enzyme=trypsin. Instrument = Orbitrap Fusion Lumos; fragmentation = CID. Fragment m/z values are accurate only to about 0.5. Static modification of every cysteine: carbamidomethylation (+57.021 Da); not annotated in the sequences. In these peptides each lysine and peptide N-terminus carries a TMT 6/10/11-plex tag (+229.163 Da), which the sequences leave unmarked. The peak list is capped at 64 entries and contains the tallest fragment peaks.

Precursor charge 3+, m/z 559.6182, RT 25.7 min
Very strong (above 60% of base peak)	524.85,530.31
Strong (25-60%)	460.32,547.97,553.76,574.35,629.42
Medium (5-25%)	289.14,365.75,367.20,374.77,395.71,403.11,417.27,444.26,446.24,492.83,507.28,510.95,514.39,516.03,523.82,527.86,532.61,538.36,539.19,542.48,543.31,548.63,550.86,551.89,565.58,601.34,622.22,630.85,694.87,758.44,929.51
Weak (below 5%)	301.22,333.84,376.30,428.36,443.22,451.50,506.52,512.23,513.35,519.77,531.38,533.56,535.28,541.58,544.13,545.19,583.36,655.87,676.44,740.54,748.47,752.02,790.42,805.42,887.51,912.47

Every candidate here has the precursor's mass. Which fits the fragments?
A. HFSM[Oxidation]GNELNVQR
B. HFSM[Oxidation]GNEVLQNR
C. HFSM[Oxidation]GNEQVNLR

B, namely HFSM[Oxidation]GNEVLQNR.

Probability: 99%
Peak identities:
mz,ion
289.14,y2
417.27,y3
530.31,y4
629.42,y5
758.44,y6
929.51,y8
655.87,y11^2+
367.20,b1
514.39,b2
601.34,b3
748.47,b4
374.77,b4^2+
805.42,b5
460.32,b6^2+
524.85,b7^2+
574.35,b8^2+
630.85,b9^2+
752.02,b11^2+
583.36,b3-H2O
516.03,b7-H2O^2+
565.58,b8-H2O^2+
553.76,prec-H2O^3+
531.38,y4 isotope